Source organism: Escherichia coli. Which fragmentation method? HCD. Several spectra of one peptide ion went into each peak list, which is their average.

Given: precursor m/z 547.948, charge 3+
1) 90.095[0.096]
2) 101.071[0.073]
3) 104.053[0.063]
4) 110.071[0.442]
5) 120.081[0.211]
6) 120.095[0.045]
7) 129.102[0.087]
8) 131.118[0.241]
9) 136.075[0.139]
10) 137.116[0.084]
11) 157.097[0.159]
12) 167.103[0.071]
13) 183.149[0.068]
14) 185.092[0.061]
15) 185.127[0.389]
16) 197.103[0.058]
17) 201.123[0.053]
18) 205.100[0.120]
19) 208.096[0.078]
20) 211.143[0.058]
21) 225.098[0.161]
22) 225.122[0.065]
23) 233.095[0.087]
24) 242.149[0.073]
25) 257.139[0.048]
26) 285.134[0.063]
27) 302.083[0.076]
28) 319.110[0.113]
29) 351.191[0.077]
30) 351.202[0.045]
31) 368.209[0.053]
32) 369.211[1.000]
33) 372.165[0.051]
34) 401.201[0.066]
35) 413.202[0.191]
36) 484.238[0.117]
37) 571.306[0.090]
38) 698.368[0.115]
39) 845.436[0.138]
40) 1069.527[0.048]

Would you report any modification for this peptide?
Yes, report a heavy SILAC label on R14.

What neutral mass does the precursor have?
From (m/z − 1.00728) × 3 we get 1640.822 Da.

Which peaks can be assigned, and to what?
y1 185.127, y3 369.211, y4 484.238, y6 698.368, y7 845.436, y9 1069.527, b2 242.149, y3-H2O 351.202, b2-NH3 225.122, internal PS-CO 157.097, internal PS 185.092, internal SH-CO 197.103, internal TM-CO 205.100, internal SH 225.098, internal TM 233.095, internal HF-CO 257.139, internal HF 285.134, internal SHF 372.165, internal IDPS 413.202, imm(Q) 101.071, imm(M) 104.053, imm(H) 110.071, imm(F) 120.081

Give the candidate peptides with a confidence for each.
LQTMVSHFTIDPSR(+10.01) (very strong, 99%)

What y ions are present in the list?
y1, y3, y4, y6, y7 and y9.

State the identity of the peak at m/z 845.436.
m/z 845.436 represents y7, namely the last 7 residues (FTIDPSR), charge 1+.

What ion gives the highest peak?
m/z 369.211, ion y3, the last 3 residues (PSR), charge 1+.